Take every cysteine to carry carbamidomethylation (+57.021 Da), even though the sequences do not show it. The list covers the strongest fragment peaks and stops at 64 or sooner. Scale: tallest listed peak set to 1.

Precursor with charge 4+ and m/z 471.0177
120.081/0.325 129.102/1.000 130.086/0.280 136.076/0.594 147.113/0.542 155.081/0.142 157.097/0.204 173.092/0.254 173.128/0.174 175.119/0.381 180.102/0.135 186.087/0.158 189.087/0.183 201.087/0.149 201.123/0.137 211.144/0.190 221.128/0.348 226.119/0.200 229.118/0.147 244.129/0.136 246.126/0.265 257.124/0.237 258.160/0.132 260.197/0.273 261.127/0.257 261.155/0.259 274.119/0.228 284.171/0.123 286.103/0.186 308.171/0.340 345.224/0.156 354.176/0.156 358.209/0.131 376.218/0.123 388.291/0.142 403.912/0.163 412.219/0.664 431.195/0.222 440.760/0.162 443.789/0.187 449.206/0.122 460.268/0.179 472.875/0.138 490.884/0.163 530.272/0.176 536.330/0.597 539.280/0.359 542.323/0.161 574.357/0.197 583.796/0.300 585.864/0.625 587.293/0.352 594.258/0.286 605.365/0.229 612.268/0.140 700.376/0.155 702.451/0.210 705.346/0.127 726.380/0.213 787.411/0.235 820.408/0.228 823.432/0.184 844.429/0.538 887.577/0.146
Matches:
1. IM[Oxidation]TSYVVGQALKADKIK (high)
Mods: oxidation on M2
Molecular formula: C84H145N21O25S
Calculated monoisotopic mass: 1880.0441 Da
Cleavages seen: 11 of 16
Source protein: D-alanyl-D-alanine carboxypeptidase DacC (dacC, P08506)
Location: 70-86
Species: Escherichia coli
Order taken from the database: I1-M2, T3-S4, G8-Q9, A10-L11, A13-D14
Annotation: [(147.113, "y1+"), (260.197, "y2+"), (388.291, "y3+"), (574.357, "y5+"), (702.451, "y6+"), (443.789, "y8++"), (536.330, "y10++"), (585.864, "y11++"), (261.127, "b2+"), (449.206, "b4+"), (612.268, "b5+"), (129.102, "y1-H2O+"), (130.086, "y1-NH3+"), (431.195, "b4-H2O+"), (594.258, "b5-H2O+"), (257.124, "int GQA"), (136.076, "imm(Y)")]

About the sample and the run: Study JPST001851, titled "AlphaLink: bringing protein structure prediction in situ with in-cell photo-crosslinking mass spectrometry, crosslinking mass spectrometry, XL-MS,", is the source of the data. Source organism: Escherichia coli. Conditions of this sample: run type: fraction series; strain: K12; material: cells; treatment: photo-leucine labelling and in-cell UV crosslinking; dose: 0.75 mM photo-leucine; time: 22 h growth; medium: M9 minimal medium with 0.2% glucose; extract: membrane fraction, crosslinked peptides enriched by SCX and SEC; fraction: SCX20_SEC10. Proteolysis: trypsin. The peptides were measured on Orbitrap Fusion Lumos.